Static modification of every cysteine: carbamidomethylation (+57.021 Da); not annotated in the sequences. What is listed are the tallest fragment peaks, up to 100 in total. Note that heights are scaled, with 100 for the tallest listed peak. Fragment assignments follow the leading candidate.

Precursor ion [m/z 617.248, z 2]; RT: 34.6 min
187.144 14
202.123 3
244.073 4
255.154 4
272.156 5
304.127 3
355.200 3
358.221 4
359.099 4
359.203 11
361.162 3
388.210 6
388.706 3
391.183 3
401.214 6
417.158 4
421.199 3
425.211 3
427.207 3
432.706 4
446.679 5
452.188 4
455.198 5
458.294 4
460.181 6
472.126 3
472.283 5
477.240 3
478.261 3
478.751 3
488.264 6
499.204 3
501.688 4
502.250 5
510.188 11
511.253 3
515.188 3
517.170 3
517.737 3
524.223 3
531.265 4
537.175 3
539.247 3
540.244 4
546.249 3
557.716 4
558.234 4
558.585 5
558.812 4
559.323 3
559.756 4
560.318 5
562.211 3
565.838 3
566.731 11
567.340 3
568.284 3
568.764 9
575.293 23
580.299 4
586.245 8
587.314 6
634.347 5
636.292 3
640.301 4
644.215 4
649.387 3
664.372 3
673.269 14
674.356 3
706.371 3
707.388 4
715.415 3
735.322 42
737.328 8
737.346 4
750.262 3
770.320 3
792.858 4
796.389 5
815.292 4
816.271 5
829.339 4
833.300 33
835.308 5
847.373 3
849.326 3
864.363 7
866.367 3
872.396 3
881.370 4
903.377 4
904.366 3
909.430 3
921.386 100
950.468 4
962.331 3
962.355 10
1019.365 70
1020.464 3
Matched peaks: 187.14 -> a(2), 272.16 -> b(3), 417.16 -> y(6) 2+, 455.20 -> y(3), 488.26 -> y(4)-H3PO4, 510.19 -> y(8) 2+, 517.74 -> y(9)-H3PO4 2+, 557.72 -> y(9)-H2O 2+, 566.73 -> y(9) 2+, 575.29 -> y(5)-H3PO4, 586.25 -> y(4), 673.27 -> y(5), 735.32 -> y(6)-H3PO4, 815.29 -> y(6)-H2O, 816.27 -> y(6)-NH3, 833.30 -> y(6), 864.36 -> y(7)-H3PO4, 921.39 -> y(8)-H3PO4, 962.36 -> y(7), 1019.37 -> y(8)
Putative peptide: TIGECSMS[Phospho]LR [secure, 99%]
PTMs: phosphorylation on S8 | Formula: C45H81N14O20PS2 | Matched intensity: 55% | Cleavages seen: 7 of 9 | From protein: Tandem C2 domains nuclear protein (TC2N, Q8N9U0) | Organism: Homo sapiens | Stretches of unproven order: S8-R10

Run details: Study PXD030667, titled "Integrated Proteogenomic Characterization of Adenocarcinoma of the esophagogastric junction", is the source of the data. Biological source: Homo sapiens. Digested with trypsin. Note that the instrument was autoflex.